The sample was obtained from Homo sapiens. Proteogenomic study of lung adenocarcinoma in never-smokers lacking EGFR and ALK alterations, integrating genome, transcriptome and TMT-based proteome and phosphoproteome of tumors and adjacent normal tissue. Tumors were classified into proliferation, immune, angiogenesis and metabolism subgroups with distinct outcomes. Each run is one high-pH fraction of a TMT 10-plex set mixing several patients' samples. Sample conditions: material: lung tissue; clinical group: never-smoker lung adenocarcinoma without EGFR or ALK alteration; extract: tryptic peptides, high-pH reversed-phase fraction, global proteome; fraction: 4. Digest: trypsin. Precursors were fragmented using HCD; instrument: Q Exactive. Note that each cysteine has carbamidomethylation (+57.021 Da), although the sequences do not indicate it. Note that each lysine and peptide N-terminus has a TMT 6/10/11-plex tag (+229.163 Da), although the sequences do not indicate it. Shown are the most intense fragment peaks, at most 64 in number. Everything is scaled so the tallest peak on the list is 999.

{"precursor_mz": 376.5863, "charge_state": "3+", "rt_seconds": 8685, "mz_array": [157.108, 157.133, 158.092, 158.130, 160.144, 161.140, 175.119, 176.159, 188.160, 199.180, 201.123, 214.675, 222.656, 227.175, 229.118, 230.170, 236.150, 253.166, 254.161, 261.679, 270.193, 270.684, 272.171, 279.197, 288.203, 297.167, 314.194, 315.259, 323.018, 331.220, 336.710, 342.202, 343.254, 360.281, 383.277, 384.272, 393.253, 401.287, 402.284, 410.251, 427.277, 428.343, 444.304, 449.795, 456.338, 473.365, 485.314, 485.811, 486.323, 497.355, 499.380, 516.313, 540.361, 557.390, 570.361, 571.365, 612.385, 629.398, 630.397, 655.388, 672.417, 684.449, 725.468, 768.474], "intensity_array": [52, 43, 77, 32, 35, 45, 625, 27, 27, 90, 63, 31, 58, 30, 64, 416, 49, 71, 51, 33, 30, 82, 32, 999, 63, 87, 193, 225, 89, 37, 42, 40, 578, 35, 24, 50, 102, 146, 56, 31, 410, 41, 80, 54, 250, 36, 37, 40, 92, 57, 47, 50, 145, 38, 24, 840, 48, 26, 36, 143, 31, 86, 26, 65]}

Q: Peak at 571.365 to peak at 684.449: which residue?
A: The observed gap, 113.084, agrees with the residue mass of leucine or isoleucine (L/I), 113.084.

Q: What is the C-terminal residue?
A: Arginine, i.e. R.

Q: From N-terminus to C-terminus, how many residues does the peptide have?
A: Its length is 7 residues.

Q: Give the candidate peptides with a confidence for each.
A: LIDLLRR
Match probability: 0.99

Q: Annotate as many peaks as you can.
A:
y1-H2O	157.108
y1-NH3	158.092
y1	175.119
internal-LL-CO	199.180
internal-ID-CO	201.123
y3²⁺	222.656
internal-LL	227.175
internal-ID	229.118
intact tag	230.170
internal-LR	270.193
y4-NH3²⁺	270.684
y4²⁺	279.197
y2-NH3	314.194
a1	315.259
y2	331.220
y5²⁺	336.710
internal-IDL	342.202
b1	343.254
internal-LLR	383.277
y6²⁺	393.253
y3-NH3	427.277
a2	428.343
y3	444.304
b2	456.338
y4-NH3	540.361
y4	557.390
b3	571.365
y5-NH3	655.388
y5	672.417
b4	684.449
y6-NH3	768.474

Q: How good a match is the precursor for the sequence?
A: Calc. m/z 376.5869, error -1.6 ppm.

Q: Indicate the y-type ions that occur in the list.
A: y1, y2, y3, y4, y5 and y6.

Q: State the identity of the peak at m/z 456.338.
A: mz=456.338; ion=b2; description=the first 2 residues (LI), charge 1+